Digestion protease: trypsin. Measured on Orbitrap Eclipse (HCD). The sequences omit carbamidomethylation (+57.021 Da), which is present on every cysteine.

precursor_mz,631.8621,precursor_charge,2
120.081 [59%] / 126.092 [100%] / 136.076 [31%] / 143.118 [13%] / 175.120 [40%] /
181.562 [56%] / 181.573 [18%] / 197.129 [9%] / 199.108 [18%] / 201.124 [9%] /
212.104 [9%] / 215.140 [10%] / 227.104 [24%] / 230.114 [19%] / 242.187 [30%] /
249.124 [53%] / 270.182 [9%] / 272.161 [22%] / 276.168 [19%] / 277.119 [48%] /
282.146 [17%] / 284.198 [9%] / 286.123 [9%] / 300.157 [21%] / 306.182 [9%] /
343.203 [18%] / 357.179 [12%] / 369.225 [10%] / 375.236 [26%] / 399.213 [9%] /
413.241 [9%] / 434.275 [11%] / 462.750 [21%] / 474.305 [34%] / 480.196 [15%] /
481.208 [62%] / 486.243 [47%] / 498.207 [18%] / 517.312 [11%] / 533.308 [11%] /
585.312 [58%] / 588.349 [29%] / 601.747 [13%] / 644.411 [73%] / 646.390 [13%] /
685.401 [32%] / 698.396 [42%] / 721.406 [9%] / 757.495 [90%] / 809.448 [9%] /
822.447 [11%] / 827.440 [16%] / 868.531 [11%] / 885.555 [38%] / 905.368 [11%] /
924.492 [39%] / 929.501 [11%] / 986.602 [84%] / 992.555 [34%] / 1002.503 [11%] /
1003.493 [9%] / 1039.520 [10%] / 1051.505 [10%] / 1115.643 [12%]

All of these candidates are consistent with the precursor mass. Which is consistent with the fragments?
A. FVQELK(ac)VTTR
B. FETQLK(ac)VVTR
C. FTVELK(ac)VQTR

B (FETQLK(ac)VVTR). Matches (b and y ions) = 4 for A, 10 for B and 4 for C.

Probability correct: 99%
Peak labels: 120.081 is imm(F), 126.092 is imm(K(ac)-NH3), 143.118 is imm(K(ac)), 175.120 is y1, 249.124 is a2, 276.168 is y2, 277.119 is b2, 375.236 is y3, 434.275 is y7-H2O++, 474.305 is y4, 644.411 is y5, 757.495 is y6, 868.531 is y7-NH3, 885.555 is y7, 986.602 is y8, 1115.643 is y9